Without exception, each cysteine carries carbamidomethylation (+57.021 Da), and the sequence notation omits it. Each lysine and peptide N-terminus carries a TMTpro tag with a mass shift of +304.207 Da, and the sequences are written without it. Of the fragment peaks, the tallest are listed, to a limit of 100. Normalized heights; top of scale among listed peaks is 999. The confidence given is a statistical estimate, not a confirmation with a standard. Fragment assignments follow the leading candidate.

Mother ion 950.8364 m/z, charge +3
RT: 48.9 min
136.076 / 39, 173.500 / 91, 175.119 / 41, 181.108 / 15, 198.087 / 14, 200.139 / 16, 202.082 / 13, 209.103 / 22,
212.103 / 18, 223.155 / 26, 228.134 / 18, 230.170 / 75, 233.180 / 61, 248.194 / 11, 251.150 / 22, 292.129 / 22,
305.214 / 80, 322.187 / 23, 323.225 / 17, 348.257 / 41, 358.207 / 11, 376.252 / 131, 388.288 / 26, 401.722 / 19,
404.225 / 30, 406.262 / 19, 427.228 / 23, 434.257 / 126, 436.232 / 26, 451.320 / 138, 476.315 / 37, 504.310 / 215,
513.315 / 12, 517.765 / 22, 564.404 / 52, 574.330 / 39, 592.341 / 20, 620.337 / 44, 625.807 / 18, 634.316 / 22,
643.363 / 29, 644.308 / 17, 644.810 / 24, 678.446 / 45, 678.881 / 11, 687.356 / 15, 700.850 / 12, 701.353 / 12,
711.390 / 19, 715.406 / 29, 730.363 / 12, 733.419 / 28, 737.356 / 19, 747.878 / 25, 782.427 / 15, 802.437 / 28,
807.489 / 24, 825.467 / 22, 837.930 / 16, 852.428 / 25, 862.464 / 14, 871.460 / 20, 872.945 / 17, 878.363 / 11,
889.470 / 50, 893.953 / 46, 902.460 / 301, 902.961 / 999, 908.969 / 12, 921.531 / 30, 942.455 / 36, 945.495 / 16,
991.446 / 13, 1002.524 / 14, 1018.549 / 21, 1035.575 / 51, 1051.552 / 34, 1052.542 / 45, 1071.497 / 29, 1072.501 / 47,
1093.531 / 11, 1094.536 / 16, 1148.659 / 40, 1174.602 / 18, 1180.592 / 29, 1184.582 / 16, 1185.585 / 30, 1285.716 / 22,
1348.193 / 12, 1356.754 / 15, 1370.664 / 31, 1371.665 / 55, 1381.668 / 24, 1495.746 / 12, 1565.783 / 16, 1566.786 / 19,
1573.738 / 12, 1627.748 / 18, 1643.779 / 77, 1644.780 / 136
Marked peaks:
  136.08 imm(Y)
  305.21 cleaved tag
  322.19 int(IAH)
  348.26 a1
  376.25 b1
  436.23 int(NIAH)
  451.32 y1
  476.32 a2
  504.31 b2
  564.40 y2
  643.36 y8++
  678.45 y3
  678.88 y9++
  715.41 b4
  802.44 b5
  807.49 y4
  871.46 b6-H2O
  889.47 b6
  921.53 y5
  1018.55 y6-NH3
  1035.58 y6
  1052.54 b7
  1148.66 y7
  1180.59 b8
  1285.72 y8
  1356.75 y9
  1381.67 b10
  1565.78 b12
  1566.79 b12 13C
Potential peptides: {"AQPNSSYQSNIAHLNNENLK": 0.99}
Modified residues: only the fixed ones; Chemical formula: C110[13C]14H198N32[15N]4O40; Monoisotopic mass: 2849.4917 Da; Error: -1.5 ppm; Matched intensity: 29%; Bonds covered: 17 of 19; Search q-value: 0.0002; Protein's organism: Rattus norvegicus; Stretches of unproven order: P3-N4, S9-N10

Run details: Sample organism: Rattus norvegicus. Sample details: material: whole brain. Enzymatic digestion was performed using trypsin. The instrument in this experiment was Orbitrap Fusion; ions were fragmented by HCD.